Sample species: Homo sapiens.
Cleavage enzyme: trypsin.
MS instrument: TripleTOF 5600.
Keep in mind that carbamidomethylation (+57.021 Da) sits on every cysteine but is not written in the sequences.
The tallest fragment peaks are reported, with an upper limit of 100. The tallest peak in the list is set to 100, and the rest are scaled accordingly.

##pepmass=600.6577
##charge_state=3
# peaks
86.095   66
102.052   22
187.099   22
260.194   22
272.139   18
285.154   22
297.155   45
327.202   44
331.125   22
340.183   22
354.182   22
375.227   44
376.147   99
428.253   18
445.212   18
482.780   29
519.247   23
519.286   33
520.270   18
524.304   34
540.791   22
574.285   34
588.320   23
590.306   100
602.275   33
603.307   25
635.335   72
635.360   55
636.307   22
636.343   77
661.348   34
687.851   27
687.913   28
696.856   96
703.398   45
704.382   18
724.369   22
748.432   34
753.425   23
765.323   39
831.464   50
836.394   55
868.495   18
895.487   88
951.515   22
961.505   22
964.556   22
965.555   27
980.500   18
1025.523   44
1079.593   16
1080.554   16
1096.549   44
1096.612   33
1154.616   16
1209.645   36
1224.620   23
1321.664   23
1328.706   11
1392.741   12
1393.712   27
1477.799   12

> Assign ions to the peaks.
86.095  Imm-L/I
260.194  y2
327.202  b3
331.125  internal AGSD
375.227  y3
428.253  b4
519.286  y5
524.304  b5-NH3
590.306  y6
703.398  y7
831.464  y8
951.515  b9-H2O
1079.593  b10-H2O
1080.554  b10-NH3

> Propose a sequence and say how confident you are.
VNLTLADLEQLAGSDLK
Reliability: 99%